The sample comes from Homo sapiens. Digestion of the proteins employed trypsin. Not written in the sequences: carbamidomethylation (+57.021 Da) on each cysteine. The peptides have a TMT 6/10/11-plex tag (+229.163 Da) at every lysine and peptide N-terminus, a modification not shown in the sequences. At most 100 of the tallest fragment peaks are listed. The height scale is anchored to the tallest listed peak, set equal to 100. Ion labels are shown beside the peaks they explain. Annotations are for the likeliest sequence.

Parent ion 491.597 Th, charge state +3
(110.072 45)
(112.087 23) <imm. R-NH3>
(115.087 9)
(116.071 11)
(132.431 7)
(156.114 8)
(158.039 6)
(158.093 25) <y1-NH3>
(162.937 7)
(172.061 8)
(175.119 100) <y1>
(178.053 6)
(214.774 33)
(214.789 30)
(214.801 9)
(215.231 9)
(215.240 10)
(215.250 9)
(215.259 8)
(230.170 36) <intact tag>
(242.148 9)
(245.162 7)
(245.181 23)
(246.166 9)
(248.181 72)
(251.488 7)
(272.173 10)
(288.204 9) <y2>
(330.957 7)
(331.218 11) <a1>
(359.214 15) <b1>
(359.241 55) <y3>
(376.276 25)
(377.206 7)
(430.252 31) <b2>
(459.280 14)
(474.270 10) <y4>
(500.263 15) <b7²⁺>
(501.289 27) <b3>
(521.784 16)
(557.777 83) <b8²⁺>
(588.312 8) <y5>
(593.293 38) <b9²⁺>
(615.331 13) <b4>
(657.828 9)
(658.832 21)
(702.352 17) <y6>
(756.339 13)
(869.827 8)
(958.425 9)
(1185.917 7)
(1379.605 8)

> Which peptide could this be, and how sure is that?
EAANRNNDALR
Confidence: 99%

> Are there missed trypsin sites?
1: after R5.

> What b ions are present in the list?
b1, b2, b3, b4, b7, b8 and b9.